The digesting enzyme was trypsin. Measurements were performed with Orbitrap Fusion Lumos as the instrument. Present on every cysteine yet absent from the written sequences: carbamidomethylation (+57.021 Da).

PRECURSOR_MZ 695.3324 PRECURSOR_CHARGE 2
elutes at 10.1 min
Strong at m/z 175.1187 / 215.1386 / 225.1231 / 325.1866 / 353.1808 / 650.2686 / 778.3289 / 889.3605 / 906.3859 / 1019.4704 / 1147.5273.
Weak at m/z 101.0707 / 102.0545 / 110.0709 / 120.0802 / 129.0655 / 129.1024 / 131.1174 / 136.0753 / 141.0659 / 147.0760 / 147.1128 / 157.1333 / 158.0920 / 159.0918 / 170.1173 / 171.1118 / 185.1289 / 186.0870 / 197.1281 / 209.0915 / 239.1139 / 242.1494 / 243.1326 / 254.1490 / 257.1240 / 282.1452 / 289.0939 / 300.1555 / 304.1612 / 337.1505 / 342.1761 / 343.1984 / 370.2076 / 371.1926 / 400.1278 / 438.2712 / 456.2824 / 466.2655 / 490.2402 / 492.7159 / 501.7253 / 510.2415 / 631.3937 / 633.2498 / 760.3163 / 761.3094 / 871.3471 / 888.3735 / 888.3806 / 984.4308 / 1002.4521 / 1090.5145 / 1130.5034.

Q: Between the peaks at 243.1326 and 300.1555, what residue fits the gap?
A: That is a gap of 57.0229, so it matches glycine (G) (residue mass 57.0215).

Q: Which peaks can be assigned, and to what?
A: y1 175.1187, y2 304.1612, y3 490.2402, y4 650.2686, y5 778.3289, y6 906.3859, y7 1019.4704, y7++ 510.2415, y8 1090.5145, y9 1147.5273, b2 243.1326, b3 300.1555, b4 371.1926, y1-NH3 158.0920, y4-NH3 633.2498, y5-H2O 760.3163, y5-NH3 761.3094, y6-H2O 888.3806, y6-NH3 889.3605, y7-NH3 1002.4521, y7-NH3++ 501.7253, y9-NH3 1130.5034, b2-H2O 225.1231, b3-H2O 282.1452, b4-H2O 353.1808, b5-H2O 466.2655, a1 102.0545, a2 215.1386, a4 343.1984, internal GA 129.0655, internal AL-CO 157.1333, internal LG 171.1118, internal AL 185.1289, internal LQ 242.1494, internal QQ 257.1240, internal QC 289.0939, internal LQQ 370.2076, immonium Q 101.0707, immonium W 159.0918

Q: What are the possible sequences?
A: ELGALQQCWER - 99%

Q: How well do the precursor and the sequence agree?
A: The theoretical value, m/z 695.3326, yields a relative error of -0.3 ppm.